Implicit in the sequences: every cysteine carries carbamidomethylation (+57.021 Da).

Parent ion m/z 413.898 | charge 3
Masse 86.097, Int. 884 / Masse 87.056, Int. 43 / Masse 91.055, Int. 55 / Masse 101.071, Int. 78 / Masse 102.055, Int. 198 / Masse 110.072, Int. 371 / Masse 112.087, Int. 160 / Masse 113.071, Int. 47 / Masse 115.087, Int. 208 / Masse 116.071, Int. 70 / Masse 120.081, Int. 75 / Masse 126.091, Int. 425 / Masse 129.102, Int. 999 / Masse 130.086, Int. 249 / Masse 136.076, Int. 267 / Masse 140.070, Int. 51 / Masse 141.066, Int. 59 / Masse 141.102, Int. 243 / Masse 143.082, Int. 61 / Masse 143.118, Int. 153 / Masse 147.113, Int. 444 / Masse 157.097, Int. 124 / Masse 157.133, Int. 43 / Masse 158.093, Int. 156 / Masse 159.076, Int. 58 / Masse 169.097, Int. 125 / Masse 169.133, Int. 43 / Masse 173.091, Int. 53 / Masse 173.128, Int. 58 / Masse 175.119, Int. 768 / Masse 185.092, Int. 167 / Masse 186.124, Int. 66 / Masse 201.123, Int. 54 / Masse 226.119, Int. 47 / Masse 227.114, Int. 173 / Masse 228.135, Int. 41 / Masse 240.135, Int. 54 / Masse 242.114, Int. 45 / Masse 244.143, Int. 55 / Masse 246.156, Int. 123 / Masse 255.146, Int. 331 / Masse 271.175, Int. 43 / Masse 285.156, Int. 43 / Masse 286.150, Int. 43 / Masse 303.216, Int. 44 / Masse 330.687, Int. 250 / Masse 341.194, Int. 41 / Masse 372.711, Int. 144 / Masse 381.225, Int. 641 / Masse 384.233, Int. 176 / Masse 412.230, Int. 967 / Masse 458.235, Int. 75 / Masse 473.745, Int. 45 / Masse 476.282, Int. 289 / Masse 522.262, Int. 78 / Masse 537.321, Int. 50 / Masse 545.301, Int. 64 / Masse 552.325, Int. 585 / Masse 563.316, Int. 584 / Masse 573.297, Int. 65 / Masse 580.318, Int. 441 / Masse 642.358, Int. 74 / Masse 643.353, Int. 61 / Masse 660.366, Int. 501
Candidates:
- SRPAPAPSSTLR	0.99
Theoretical neutral mass: 1238.6731 Da | Intensity explained: 56% | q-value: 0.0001 | Source protein: Uncharacterized protein (PANT1444_LOCUS19391, A0A7S0I1L3) | Protein positions: 103-114 | Residues the ladder does not order: S1-R2, S9-L11
Assignments:
y1	175.119
y4	476.282
y5	563.316
y6	660.366
y6 2+	330.687
b2	244.143
b3	341.194
b4	412.230
b5 2+	255.146
b6	580.318
y1-NH3	158.093
y2-NH3	271.175
y3-H2O 2+	186.124
y5-H2O	545.301
y6-H2O	642.358
b2-NH3	227.114
a4	384.233
a6	552.325
int(PA-CO)	141.102
int(PS-CO)	157.097
int(PA)	169.097
int(PS)	185.092
int(APA)	240.135
imm. L/I	86.097
imm. R-NH3	112.087

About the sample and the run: Taxonomy: Phaeocystis antarctica. Protein digestion was performed with trypsin. The data come from Q Exactive.